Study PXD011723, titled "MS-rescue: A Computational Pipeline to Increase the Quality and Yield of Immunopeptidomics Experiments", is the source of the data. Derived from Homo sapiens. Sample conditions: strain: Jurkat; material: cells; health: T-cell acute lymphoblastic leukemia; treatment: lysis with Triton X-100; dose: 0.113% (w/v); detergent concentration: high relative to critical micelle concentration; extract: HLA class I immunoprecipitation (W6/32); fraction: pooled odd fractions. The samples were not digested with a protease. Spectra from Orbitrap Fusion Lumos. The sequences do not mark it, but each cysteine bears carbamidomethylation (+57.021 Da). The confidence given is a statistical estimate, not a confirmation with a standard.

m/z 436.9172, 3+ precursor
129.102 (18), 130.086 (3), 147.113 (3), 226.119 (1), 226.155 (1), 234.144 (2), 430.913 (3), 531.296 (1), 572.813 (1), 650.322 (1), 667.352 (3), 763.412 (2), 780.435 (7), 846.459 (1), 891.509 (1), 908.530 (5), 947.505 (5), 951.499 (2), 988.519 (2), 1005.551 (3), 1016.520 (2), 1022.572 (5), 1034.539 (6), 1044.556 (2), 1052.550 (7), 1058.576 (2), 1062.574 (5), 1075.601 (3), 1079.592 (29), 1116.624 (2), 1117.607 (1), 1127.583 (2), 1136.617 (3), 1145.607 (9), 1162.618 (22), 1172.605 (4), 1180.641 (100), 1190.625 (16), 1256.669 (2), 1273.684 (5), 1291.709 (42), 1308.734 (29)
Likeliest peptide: KTGNKIRYNSK
Conf.: secure
Other candidates: nothing close
Modifications: none
Formula: C56H97N19O17
Theoretical neutral mass: 1307.7310 Da
Error: -0.9 ppm
Intensity explained: 65%
Cleavages seen: 8 of 10
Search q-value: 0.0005
Observed mass: 1307.730 Da
Residues whose order the peaks leave open: R7-N9
Ions assigned: y10+ 1180.641; p+ 1308.734; y9+ 1079.592; y1-H2O+ 129.102; b10-NH3+ 1145.607; y6+ 780.435; y7+ 908.530; y8+ 1022.572; y9-NH3+ 1062.574; y5+ 667.352; y1+ 147.113; y8-NH3+ 1005.551; b9+ 1075.601; p-H2O+++ 430.913; y1-NH3+ 130.086; y2+ 234.144; b9-NH3+ 1058.576; y6-NH3+ 763.412; y7-NH3+ 891.509; y9-H2O++ 531.296; b10-H2O++ 572.813; y5-NH3+ 650.322